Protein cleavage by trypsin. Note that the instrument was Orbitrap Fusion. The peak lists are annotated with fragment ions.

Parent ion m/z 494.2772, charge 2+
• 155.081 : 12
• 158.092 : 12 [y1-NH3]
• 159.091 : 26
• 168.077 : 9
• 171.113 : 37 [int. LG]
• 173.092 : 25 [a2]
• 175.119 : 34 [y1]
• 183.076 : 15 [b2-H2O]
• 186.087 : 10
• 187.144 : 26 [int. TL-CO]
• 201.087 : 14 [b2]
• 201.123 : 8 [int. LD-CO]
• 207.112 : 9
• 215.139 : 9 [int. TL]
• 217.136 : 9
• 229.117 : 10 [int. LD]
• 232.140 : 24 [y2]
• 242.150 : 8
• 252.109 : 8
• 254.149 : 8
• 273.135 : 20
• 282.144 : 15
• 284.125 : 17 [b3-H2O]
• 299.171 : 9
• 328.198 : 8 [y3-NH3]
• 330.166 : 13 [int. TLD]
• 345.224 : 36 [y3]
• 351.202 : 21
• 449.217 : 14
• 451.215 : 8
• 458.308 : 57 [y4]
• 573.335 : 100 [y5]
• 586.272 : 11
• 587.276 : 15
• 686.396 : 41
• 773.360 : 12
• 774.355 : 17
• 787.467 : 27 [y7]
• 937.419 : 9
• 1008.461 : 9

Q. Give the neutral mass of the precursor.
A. (m/z − 1.00728) × 2 = 986.540 Da.

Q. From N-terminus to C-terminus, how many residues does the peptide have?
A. It has 9 residues.

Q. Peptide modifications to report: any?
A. No.

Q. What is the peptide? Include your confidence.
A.
  EATLDILGR, 99%